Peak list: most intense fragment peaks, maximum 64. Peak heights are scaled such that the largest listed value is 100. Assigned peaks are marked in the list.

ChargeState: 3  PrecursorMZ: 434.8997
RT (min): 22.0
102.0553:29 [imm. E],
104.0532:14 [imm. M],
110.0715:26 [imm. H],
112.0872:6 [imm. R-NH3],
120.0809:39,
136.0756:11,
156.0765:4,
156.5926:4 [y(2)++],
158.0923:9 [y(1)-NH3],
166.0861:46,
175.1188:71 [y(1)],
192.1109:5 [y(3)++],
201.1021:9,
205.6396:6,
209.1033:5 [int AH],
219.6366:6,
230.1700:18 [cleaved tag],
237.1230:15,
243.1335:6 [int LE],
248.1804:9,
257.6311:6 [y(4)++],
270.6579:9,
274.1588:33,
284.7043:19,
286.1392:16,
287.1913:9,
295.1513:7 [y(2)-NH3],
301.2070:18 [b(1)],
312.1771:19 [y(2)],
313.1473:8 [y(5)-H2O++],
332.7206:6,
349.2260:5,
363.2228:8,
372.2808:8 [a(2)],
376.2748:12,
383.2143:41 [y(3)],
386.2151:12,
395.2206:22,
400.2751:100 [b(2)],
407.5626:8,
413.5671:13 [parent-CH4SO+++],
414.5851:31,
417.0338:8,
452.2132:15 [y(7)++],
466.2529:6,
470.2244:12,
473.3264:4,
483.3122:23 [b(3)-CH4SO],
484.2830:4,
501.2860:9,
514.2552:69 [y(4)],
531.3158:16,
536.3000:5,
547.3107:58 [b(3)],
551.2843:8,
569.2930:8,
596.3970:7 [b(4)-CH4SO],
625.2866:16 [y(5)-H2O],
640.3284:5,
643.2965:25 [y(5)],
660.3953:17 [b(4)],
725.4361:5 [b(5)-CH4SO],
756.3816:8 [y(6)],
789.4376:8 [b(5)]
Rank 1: [TMT6plex]-AVM[Oxidation]LEMAHR - confident
Modifications: a TMT 6/10/11-plex tag on the N-terminus and oxidation on M3 | Calculated mass: 1301.6787 Da | Error: -1.1 ppm | Precursor neutral mass: 1301.677 Da | Residues the ladder does not order: none

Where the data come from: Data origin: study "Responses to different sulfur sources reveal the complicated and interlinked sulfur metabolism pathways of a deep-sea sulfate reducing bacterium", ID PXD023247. Species: Oceanidesulfovibrio marinus. Proteins were subjected to digestion with trypsin. These are HCD spectra acquired on Q Exactive Plus.